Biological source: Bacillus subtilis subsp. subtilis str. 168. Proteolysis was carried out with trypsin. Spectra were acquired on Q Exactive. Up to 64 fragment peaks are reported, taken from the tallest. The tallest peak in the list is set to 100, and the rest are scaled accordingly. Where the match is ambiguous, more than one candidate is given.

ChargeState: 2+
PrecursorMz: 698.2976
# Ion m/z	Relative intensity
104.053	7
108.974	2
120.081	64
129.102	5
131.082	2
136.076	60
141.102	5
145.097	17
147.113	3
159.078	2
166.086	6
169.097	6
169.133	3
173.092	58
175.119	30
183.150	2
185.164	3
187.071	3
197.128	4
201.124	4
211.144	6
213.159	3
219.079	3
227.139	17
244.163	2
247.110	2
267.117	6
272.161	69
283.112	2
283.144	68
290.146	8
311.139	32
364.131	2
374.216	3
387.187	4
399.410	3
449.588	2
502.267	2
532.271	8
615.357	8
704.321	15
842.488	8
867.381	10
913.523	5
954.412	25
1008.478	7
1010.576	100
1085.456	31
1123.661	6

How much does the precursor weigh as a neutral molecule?
Result 1394.581 Da; calc: (m/z − 1.00728) × 2.

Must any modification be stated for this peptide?
No, none.

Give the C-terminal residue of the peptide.
Arginine [R].

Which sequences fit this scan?
FYMSYGDIEDR, probability 0.99

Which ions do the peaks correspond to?
283.144 (a2+), 120.081 (imm. F), 136.076 (imm. Y), 311.139 (b2+), 1085.456 (y9+), 175.119 (y1+), 954.412 (y8+), 704.321 (y6+), 867.381 (y7+), 532.271 (y4+), 290.146 (y2+), 104.053 (imm. M), 219.079 (MS internal)

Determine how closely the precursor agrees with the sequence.
The deviation from the calculated m/z of 698.2979 is -0.4 ppm.

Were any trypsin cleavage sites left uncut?
Count: 0.

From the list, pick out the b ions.
b2.